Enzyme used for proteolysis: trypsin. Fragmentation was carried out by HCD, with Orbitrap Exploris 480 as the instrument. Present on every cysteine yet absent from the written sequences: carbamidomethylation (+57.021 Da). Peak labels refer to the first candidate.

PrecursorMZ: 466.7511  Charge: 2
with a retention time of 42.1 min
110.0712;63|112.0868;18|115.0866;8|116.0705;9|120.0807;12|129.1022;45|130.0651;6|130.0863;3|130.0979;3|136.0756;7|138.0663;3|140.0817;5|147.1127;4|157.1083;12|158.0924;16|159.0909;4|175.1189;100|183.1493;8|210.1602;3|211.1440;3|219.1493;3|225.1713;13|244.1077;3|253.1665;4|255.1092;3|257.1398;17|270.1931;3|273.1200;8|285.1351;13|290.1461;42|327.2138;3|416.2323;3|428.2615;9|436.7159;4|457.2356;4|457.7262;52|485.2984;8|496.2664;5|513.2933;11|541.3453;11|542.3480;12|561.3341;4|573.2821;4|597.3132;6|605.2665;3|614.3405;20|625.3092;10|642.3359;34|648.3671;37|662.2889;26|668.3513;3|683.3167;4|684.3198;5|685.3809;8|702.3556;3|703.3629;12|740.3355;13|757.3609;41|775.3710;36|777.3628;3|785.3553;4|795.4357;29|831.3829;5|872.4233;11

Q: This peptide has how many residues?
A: 8 residues.

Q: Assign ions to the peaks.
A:
mz,ion
175.1189,y1 +R
561.3341,y5
648.3671,y6 +S
795.4357,y7 +F
285.1351,b2 +HF
157.1083,y1-H2O
158.0924,y1-NH3
270.1931,y2-H2O
257.1398,a2
110.0712,Imm-H
112.0868,Imm-R-NH3
120.0807,Imm-F

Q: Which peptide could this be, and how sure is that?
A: HFSSVSIR (prob. 95%)

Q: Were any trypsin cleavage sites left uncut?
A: No site was missed.

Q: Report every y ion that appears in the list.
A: y1, y5, y6 and y7.

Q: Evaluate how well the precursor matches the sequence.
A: Since the calculated m/z is 466.7511, the error works out to +0.1 ppm.

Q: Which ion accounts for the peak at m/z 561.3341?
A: You are looking at y5 at m/z 561.3341, which corresponds to the last 5 residues (SVSIR), charge 1+.